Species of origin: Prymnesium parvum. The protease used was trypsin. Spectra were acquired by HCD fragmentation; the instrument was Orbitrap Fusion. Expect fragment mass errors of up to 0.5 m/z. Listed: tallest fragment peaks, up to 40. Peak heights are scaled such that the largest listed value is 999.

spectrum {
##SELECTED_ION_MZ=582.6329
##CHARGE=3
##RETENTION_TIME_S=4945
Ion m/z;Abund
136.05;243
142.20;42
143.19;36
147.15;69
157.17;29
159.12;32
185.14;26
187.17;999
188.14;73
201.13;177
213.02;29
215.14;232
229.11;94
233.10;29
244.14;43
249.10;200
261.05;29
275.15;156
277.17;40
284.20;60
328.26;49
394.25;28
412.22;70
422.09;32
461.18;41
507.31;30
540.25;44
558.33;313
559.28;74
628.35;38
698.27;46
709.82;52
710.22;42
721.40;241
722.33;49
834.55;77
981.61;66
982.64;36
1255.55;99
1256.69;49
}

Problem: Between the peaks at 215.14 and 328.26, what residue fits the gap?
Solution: A gap of 113.12 fits leucine or isoleucine (L/I), residue mass 113.08.

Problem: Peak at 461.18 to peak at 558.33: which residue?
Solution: The residue mass of proline (P) is 97.05, which matches the gap of 97.15.

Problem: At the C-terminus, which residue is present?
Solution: K = lysine.

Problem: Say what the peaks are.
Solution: y1 147.15, y2 275.15, y4 461.18, y5 558.33, y6 721.40, y7 834.55, y8 981.61, y11 1255.55, y11²⁺ 628.35, y12²⁺ 709.82, b2 215.14, b3 328.26, y5-H2O 540.25, a2 187.17, Y immonium 136.05, y5+i 559.28, y6+i 722.33, y8+i 982.64, y11+i 1256.69

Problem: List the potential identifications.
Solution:
  TILYGGC(cam)FIYPADKK - 99%

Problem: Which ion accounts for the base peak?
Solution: m/z 187.17 is a2: the first 2 residues (TI), charge 1+, minus CO.